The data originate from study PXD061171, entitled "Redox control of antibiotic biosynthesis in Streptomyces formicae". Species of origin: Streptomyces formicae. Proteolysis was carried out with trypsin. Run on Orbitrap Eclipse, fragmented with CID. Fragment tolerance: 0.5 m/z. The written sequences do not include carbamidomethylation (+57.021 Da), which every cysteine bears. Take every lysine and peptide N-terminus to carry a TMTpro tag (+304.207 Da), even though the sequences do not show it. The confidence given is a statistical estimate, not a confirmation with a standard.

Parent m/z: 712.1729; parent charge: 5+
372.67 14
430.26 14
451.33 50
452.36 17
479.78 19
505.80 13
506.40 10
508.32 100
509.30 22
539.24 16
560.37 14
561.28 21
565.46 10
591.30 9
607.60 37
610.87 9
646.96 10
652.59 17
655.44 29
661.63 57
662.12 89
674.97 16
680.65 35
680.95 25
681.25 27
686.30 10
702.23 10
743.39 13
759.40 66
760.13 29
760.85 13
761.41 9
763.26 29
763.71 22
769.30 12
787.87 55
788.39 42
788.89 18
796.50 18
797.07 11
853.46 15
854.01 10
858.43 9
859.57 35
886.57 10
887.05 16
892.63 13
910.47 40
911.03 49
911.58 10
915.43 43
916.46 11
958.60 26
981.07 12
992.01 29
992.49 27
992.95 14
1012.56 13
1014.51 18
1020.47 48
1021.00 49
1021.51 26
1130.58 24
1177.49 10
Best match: AFDLGVTHFDLANNYGPPPGSAELNFGK (firm, 99%)
Modified residues: only the fixed ones
Chemical formula: C151[13C]14H244N36[15N]4O47
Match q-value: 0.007
Species: Streptomyces formicae
Residues the ladder does not order: A1-F9, D10-A12, P17-L24
Fragment annotation:
372.67 14 unknown
430.26 14 unknown
451.33 50 y1
452.36 17 y1 M+1
479.78 19 unknown
505.80 13 unknown
506.40 10 unknown
508.32 100 y2
509.30 22 y2 M+1
539.24 16 unknown
560.37 14 unknown
561.28 21 unknown
565.46 10 unknown
591.30 9 unknown
607.60 37 unknown
610.87 9 unknown
646.96 10 b9(2+)
652.59 17 unknown
655.44 29 y3
661.63 57 unknown
662.12 89 unknown
674.97 16 unknown
680.65 35 unknown
680.95 25 unknown
681.25 27 unknown
686.30 10 unknown
702.23 10 unknown
743.39 13 unknown
759.40 66 y12(2+)
760.13 29 unknown
760.85 13 unknown
761.41 9 unknown
763.26 29 unknown
763.71 22 unknown
769.30 12 y4
787.87 55 unknown
788.39 42 unknown
788.89 18 unknown
796.50 18 b12(2+)
797.07 11 unknown
853.46 15 b13(2+)
854.01 10 unknown
858.43 9 unknown
859.57 35 unknown
886.57 10 unknown
887.05 16 unknown
892.63 13 unknown
910.47 40 b14(2+)
911.03 49 unknown
911.58 10 unknown
915.43 43 unknown
916.46 11 unknown
958.60 26 unknown
981.07 12 unknown
992.01 29 b15(2+)
992.49 27 unknown
992.95 14 unknown
1012.56 13 unknown
1014.51 18 unknown
1020.47 48 unknown
1021.00 49 b16(2+)
1021.51 26 unknown
1130.58 24 unknown
1177.49 10 unknown